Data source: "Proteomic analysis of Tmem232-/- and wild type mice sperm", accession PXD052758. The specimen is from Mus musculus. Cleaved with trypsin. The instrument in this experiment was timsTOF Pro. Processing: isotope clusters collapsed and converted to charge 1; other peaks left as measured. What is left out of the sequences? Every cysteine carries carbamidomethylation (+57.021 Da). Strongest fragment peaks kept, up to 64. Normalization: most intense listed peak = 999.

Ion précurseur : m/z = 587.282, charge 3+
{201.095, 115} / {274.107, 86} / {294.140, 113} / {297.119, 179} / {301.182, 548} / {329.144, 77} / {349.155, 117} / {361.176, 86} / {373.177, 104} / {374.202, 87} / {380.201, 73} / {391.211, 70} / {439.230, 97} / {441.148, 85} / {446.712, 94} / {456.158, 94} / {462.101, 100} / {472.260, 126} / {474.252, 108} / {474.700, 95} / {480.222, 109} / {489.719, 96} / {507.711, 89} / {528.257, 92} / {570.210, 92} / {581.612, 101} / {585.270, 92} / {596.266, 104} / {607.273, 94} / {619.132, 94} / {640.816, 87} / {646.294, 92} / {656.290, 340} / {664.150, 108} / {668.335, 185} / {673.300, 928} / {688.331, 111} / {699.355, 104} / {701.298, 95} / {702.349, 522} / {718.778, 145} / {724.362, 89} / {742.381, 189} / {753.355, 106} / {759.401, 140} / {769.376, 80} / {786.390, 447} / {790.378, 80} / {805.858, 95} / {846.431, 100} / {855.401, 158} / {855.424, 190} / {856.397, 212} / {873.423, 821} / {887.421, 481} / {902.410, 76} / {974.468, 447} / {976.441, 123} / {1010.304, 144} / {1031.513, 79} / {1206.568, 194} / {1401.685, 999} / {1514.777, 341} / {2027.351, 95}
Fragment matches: 301.182: y3 | 887.421: y8 | 974.468: y9 | 1514.777: y14 | 673.300: b6 | 786.390: b7 | 873.423: b8 | 656.290: b6-NH3 | 769.376: b7-NH3 | 855.424: b8-H2O | 856.397: b8-NH3 | 607.273: b11-H2O^2 | 374.202: a3 | 581.612: parent-NH3^3
Candidates, best first:
1) MNRPSSISWDGLDPGK (0.85)
Mods: none; Elemental formula: C75H118N22O25S; Theoretical neutral mass: 1758.8359 Da; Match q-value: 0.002; Protein: Phosphatidylethanolamine-binding protein 1 (Pebp1, P70296); Protein positions: 47-62; Protein's organism: Mus musculus; Precursor neutral mass: 1758.824 Da; Specificity: one end was not made by the enzyme